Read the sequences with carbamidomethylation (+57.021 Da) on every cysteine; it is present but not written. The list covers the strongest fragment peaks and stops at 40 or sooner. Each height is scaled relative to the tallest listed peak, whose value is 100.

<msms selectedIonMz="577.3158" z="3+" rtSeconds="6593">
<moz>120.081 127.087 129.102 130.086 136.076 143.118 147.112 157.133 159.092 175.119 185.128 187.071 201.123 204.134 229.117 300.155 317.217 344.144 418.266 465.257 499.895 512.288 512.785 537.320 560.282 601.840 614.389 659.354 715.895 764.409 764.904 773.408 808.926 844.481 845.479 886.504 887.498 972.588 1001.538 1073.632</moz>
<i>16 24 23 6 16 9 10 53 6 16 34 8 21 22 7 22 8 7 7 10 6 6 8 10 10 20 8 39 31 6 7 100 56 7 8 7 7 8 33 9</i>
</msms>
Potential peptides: {"LADLDETTTRPVTLGK": 0.99}
Chemical formula: C74H128N20O27
Matched intensity: 73%
Bond coverage: 12 of 15
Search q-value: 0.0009
Observed mass: 1728.926 Da
Order not fixed by the main ion series: T8-R10, P11-V12
Annotation: 773.408 y14 2+, 808.926 y15 2+, 157.133 a2, 659.354 y12 2+, 185.128 b2, 715.895 y13 2+, 129.102 y1-H2O, 300.155 b3, 204.134 y2, 201.123 y4-NH3 2+, 601.840 y11 2+, 537.320 y10 2+, 147.112 y1, 1073.632 y10, 972.588 y9, 317.217 y3, 614.389 y6, 187.071 int(AD), 764.904 y14-H2O 2+ isotope, 229.117 int(DL), 418.266 y4, 344.144 int(DLD), 764.409 y14-H2O 2+, 130.086 y1-NH3

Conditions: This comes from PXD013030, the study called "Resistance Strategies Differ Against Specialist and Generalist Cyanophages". Conditions of this sample: organism: Synechococcus; treatment: cyanophage infection. Cleaved with trypsin. Setup: Q Exactive, HCD.